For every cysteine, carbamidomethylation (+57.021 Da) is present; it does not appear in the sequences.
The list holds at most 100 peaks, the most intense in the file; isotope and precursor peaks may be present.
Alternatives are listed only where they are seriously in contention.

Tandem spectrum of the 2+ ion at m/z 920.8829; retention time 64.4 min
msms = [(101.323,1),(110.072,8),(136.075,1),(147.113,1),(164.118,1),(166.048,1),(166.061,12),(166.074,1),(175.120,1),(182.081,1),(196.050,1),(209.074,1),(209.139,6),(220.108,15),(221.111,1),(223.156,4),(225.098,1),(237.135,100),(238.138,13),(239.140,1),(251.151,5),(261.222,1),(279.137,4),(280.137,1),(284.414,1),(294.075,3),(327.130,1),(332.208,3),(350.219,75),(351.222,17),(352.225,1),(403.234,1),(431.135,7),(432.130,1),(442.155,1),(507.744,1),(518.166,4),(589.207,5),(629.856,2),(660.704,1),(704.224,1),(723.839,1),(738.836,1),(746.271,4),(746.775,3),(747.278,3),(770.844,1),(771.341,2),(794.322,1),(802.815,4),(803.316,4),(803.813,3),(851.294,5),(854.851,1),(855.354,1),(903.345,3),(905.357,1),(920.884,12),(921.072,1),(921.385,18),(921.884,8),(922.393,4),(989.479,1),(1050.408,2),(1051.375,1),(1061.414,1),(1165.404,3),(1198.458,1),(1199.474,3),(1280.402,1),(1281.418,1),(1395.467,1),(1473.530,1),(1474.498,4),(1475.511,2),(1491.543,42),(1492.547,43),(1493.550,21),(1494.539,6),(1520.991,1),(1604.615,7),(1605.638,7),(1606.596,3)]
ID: VHIPNDDAQFDASHCD 99%
Molecular formula: C76H109N23O29S | Calculated mass: 1839.7482 Da | Observed mass: 1839.751 Da | Order not fixed by the main ion series: V1-H2, P4-D6, A8-Q9, C15-D16
Ions assigned: immonium H 110.072, a2 209.139, internal-HI-28 223.156, internal-SH 225.098, b2 237.135, b2 iso1 238.138, b2 iso2 239.140, internal-HI 251.151, y2 294.075, internal-PND 327.130, b3-18 332.208, b3 350.219, b3 iso1 351.222, b3 iso2 352.225, y3 431.135, internal-PNDD 442.155, y4 518.166, y5 589.207, y6 704.224, y13^2 746.271, y13^2 iso1 746.775, y13^2 iso2 747.278, y14^2 802.815, y14^2 iso1 803.316, y14^2 iso2 803.813, y7 851.294, prec^2 920.884, prec^2 iso1 921.385, prec^2 iso2 921.884, prec^2 iso3 922.393, y9 1050.408, y10 1165.404, y13-18 1473.530, y13-17 1474.498, y13-17 iso1 1475.511, y13 1491.543, y13 iso1 1492.547, y13 iso2 1493.550, y14 1604.615

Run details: The sample analysed here came from Homo sapiens. Sample conditions: material: formalin-fixed paraffin-embedded tumor tissue; clinical group: diffuse large B-cell lymphoma; mixed: patient tumor and super-SILAC cell line standard; extract: tryptic peptides, strong anion exchange fractionation. Fragmentation = HCD.